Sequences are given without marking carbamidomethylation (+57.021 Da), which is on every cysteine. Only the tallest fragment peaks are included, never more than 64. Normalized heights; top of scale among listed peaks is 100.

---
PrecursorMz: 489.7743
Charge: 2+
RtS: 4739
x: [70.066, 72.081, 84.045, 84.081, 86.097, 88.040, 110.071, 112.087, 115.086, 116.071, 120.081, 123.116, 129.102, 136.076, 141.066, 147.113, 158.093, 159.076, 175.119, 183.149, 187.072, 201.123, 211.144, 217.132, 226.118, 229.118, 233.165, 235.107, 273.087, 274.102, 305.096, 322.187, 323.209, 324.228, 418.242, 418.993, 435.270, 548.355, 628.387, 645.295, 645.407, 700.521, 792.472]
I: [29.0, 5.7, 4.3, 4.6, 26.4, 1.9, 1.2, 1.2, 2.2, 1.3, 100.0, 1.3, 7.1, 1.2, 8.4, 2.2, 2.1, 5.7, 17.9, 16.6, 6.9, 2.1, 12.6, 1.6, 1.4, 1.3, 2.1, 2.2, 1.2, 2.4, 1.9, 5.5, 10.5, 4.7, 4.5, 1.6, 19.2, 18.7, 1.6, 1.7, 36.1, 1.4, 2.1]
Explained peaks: 175.119 [y1]; 322.187 [y2]; 435.270 [y3]; 548.355 [y4]; 645.407 [y5]; 323.209 [y5++]; 792.472 [y6]; 187.072 [b2]; 158.093 [y1-NH3]; 418.242 [y3-NH3]; 628.387 [y5-NH3]; 159.076 [a2]; 183.149 [int. PI-CO]; 211.144 [int. PI]; 324.228 [int. PIL]; 70.066 [imm. P]; 86.097 [imm. L/I]; 88.040 [imm. D]; 112.087 [imm. R-NH3]; 120.081 [imm. F]
Best hit: ADFPILFR
How sure: 99%
Explained intensity: 84%; Bonds covered: 6 of 7

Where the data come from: The material is from Hyphomicrobium sp. MC8b. Peptides were produced with trypsin as the protease. Instrument = Q Exactive HF.